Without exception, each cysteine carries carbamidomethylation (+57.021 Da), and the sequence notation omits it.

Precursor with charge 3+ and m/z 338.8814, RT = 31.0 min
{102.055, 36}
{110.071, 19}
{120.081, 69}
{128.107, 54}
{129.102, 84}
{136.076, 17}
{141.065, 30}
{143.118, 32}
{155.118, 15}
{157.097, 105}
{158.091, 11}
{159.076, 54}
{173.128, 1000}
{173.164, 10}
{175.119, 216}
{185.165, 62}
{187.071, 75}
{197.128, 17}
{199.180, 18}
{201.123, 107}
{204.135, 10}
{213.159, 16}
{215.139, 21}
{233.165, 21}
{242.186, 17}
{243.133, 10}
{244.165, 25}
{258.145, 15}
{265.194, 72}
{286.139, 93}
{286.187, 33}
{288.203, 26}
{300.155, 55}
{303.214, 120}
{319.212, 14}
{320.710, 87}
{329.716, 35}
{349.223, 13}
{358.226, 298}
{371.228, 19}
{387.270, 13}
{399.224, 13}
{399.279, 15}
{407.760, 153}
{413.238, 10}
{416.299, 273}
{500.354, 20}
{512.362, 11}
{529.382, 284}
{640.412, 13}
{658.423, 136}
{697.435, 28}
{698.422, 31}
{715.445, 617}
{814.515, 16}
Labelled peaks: 175.119 is y1; 303.214 is y2; 416.299 is y3; 529.382 is y4; 265.194 is y4^2; 658.423 is y5; 329.716 is y5^2; 715.445 is y6; 358.226 is y6^2; 814.515 is y7; 407.760 is y7^2; 201.123 is b2; 158.091 is y1-NH3; 286.187 is y2-NH3; 640.412 is y5-H2O; 320.710 is y5-H2O^2; 697.435 is y6-H2O; 698.422 is y6-NH3; 349.223 is y6-H2O^2; 173.128 is a2; 129.102 is int. VG-CO; 157.097 is int. VG; 159.076 is int. GE-CO; 185.165 is int. LV-CO; 187.071 is int. GE; 213.159 is int. LV; 215.139 is int. EI-CO; 242.186 is int. IK; 243.133 is int. EI; 286.139 is int. VGE; 300.155 is int. GEI; 399.224 is int. LVGE; 413.238 is int. GEII; 102.055 is immonium E
Candidate: SLVGEIIKR [secure]
Modifications: none
Chemical formula: C45H83N13O13
Calculated monoisotopic mass: 1013.6233 Da
Mass error: -0.9 ppm
Intensity explained: 90%
Cleavages seen: 7 of 8
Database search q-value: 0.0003
Observed mass: 1013.622 Da

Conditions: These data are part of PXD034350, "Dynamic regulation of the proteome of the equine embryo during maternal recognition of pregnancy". The sample comes from Equus caballus. Conditions of this sample: material: embryo (conceptus). Cleaved with trypsin. Instrument = Q Exactive HF; fragmentation = HCD.